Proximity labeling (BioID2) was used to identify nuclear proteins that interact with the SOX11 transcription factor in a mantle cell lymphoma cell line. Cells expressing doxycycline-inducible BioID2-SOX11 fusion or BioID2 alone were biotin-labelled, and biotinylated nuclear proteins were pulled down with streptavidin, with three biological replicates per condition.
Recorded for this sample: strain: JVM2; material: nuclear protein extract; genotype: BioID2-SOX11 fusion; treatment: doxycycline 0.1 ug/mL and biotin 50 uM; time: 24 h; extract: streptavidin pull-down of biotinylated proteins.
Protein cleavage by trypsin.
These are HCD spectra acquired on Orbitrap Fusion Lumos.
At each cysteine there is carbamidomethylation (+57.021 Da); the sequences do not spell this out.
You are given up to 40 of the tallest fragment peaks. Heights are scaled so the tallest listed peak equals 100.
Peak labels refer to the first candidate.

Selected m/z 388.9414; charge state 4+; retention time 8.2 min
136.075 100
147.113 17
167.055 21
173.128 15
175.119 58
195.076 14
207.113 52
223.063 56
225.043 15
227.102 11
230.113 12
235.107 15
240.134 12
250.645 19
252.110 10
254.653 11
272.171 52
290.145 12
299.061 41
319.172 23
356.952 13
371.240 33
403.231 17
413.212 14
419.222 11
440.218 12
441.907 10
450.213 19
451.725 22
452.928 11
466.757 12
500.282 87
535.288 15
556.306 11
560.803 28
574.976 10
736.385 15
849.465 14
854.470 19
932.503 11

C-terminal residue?
Arginine (R).

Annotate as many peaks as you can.
imm(Y) 136.075 | y1 175.119 | a2 207.113 | b2 235.107 | y4²⁺ 254.653 | y2 272.171 | y3 371.240 | y11³⁺ 440.218 | y6 736.385 | y7 849.465 | y8-CH4SO 932.503

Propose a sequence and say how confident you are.
AYANHM[Oxidation]INNHVPR
ID confidence: 99%
Not ruled out: nothing close

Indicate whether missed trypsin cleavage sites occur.
No, none.